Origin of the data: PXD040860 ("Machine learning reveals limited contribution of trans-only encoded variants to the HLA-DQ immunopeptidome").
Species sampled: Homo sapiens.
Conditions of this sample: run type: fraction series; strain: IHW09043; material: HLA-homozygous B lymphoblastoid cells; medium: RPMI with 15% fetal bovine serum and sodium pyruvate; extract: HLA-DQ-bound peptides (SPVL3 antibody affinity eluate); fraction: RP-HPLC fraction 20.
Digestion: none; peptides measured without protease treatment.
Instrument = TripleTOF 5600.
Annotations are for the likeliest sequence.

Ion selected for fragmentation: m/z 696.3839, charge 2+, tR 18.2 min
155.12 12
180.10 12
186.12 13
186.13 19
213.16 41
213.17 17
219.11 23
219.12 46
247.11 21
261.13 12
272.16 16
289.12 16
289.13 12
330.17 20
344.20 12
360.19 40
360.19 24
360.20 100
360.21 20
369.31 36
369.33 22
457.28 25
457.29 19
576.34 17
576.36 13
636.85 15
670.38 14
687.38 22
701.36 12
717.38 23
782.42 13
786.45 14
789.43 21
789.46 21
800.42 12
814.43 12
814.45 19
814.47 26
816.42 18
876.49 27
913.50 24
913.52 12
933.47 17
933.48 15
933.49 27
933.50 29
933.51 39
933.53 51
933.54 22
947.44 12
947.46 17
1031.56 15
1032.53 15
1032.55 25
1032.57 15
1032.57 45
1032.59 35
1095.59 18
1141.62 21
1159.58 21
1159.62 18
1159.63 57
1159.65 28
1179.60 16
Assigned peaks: y_6+ = 576.34, y_9+ +GGV = 789.46, y_10+ +S = 876.49, y_11+ +G = 933.50, y_12+ +V = 1032.57, y_13+ +M[Oxidation] = 1179.60, b_2+ +VI = 213.16, b_3+ +M[Oxidation] = 360.19, b_9+ = 816.42, b_13+ = 1159.62, b_14++ +L = 636.85, b_13-H2O+ = 1141.62, precursor-H2O++ = 687.38
Top candidate: VIM[Oxidation]VGSGGVGKSALT (secure)
Intensity explained: 19% | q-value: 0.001 | Observed mass: 1390.753 Da